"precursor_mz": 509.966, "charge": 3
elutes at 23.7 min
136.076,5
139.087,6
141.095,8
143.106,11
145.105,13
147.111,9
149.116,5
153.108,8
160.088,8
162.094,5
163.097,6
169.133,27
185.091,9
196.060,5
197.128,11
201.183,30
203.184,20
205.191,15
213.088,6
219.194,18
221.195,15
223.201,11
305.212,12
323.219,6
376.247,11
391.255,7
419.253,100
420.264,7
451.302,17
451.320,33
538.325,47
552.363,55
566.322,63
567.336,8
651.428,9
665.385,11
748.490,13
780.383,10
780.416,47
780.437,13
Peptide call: [+304.2054]-NFVDPVTK[+304.2054], probability 99%
Formula: C56[13C]14H114N16[15N]2O19 | Theoretical neutral mass: 1526.8918 Da | Explained intensity: 63% | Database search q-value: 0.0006 | Measured neutral mass: 1526.876 Da | Residues the ladder does not order: none
Assignments:
169.133 → PV-CO internal
185.091 → DP-CO internal
197.128 → PV internal
213.088 → DP internal
305.212 → cleaved tag
391.255 → a1
419.253 → b1
451.320 → y1
538.325 → a2
552.363 → y2
566.322 → b2
651.428 → y3
665.385 → b3
748.490 → y4
780.416 → b4

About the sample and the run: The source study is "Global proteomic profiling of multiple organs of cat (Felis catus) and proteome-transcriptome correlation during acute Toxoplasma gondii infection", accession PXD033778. The analysed material came from Felis catus. Sample conditions: time: 7 days post-infection. Peptides were generated by digestion with trypsin. Mass spectrometer used: TripleTOF 5600.